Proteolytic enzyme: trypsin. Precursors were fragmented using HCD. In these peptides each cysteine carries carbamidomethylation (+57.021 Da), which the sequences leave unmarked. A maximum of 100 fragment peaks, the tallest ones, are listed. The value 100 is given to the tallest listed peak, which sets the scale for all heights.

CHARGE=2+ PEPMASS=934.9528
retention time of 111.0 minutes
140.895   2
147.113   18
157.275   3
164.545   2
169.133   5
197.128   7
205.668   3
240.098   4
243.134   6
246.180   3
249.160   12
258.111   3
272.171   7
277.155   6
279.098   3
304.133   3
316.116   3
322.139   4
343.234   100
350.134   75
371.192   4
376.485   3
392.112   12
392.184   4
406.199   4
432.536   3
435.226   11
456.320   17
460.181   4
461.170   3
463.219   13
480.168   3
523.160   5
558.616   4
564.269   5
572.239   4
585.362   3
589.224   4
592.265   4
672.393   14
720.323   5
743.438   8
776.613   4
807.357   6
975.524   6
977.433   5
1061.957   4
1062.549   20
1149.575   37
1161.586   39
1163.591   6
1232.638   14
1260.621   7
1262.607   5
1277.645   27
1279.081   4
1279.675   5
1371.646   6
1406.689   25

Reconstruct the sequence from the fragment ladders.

Charge 2+ and m/z 934.9528 put the neutral mass of the precursor at 1867.891 Da.

From a start of water plus a proton (19.018), the y ions read from the C-terminal end:
y1 147.113: +128.095 = K
y2 246.180: +99.067 = V
y3 343.234: +97.054 = P
y4 456.320: +113.086 = L/I
y5 585.362: +129.042 = E
y6 672.393: +87.031 = S
y7 743.438: +71.045 = A
y9 975.524: +232.086 = perhaps M + T (order unknown)
y10 1062.549: +87.025 = S
y11 1149.575: +87.026 = S
y12 1277.645: +128.070 = Q
y13 1406.689: +129.044 = E
How far from the last y ion to MH+? 462.21 = an unassigned stretch

b ions in order from the N-terminus, measured from a proton (1.007):
b 350.134: +349.127 = perhaps W + Y (order unknown)
b 463.219: +113.085 = L/I
b 592.265: +129.046 = E
b 720.323: +128.058 = Q
b 807.357: +87.034 = S

Putting the steps together: [gap 349.127]LEQSS[gap 232.086]ASELPVK. This is not a full sequence. Leu and Ile weigh the same, so both are written L.

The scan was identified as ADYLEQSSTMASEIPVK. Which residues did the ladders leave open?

Gap 349.127 -> ADY (349.127)
Gap 232.086 -> TM (232.088)
Calculated mass 1867.887 Da; observed 1867.891 Da.

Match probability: 99%
Fragment matches: y3 = 343.23, b3 = 350.13, y11 = 1149.58, y12 = 1277.65, y13 = 1406.69, y10 = 1062.55, y1 = 147.11, y4 = 456.32, y6 = 672.39, b4 = 463.22, internal-YL-CO = 249.16, a4 = 435.23, y7 = 743.44, y12-NH3 = 1260.62, internal-PV = 197.13, y9 = 975.52, internal-LE = 243.13, b7 = 807.36, internal-YL = 277.16, internal-PV-CO = 169.13, b6 = 720.32, a5 = 564.27, b9-H2O = 977.43, internal-YLE = 406.20, a3 = 322.14, b5 = 592.27, internal-LEQ = 371.19, internal-EQ-H2O = 240.10, internal-DYL = 392.18, y5 = 585.36, internal-DY = 279.10, internal-EQ = 258.11, y2 = 246.18, internal-TMA = 304.13